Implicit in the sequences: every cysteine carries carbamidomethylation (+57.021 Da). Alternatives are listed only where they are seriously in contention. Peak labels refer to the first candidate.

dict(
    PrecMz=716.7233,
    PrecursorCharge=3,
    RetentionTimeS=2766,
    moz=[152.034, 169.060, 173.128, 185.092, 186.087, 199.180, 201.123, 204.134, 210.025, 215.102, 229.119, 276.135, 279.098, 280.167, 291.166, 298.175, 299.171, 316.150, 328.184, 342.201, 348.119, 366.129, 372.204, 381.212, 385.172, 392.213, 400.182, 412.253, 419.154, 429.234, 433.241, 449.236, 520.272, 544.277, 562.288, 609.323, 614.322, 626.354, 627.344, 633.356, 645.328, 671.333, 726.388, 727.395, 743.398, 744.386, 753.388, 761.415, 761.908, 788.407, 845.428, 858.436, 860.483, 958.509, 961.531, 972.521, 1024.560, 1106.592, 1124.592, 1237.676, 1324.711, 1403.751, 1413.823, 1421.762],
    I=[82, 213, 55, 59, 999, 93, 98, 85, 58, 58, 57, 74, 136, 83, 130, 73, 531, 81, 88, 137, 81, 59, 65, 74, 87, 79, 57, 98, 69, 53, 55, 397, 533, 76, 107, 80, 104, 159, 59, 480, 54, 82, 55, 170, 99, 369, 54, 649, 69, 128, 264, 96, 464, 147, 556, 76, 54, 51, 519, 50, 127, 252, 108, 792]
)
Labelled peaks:
- 204.134: y2
- 291.166: y3
- 392.213: y4
- 449.236: y5
- 520.272: y6
- 633.356: y7
- 761.415: y8
- 381.212: y8²⁺
- 860.483: y9
- 961.531: y10
- 1124.592: y11
- 1237.676: y12
- 1324.711: y13
- 1421.762: y14
- 761.908: y15²⁺
- 186.087: b2
- 299.171: b3
- 412.253: b4
- 626.354: b6
- 727.395: b7
- 1024.560: b10
- 743.398: y8-H2O
- 744.386: y8-NH3
- 372.204: y8-H2O²⁺
- 1106.592: y11-H2O
- 1403.751: y14-H2O
- 753.388: y15-NH3²⁺
- 169.060: b2-NH3
- 609.323: b6-NH3
- 173.128: int VT-CO
- 185.092: int PS
- 201.123: int VT
- 215.102: int DV
- 229.119: int ID
- 280.167: int VTP-H2O
- 298.175: int VTP
- 316.150: int DVT
- 328.184: int IDV
- 342.201: int IID
- 429.234: int IDVT
- 562.288: int PSLYT
First choice: GQIIDVTPSLYTVQLAGTSGK
Reliability: 99%
PTMs: none | Theoretical neutral mass: 2147.1474 Da | Error: +0.3 ppm | Bond coverage: 17 of 20 | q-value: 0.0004 | Measured neutral mass: 2147.148 Da | Order not fixed by the main ion series: G1-Q2, D5-V6, G20-K21

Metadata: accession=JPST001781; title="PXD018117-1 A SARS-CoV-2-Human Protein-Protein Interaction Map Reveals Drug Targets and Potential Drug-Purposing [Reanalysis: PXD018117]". Tagged SARS-CoV-2 proteins expressed in human cells, affinity purified with interacting host proteins, digested and analysed by LC-MS/MS on a Q Exactive Plus; results processed with MaxQuant. Enzymatic digestion was performed using trypsin. The mass spectrometer was Q Exactive Plus.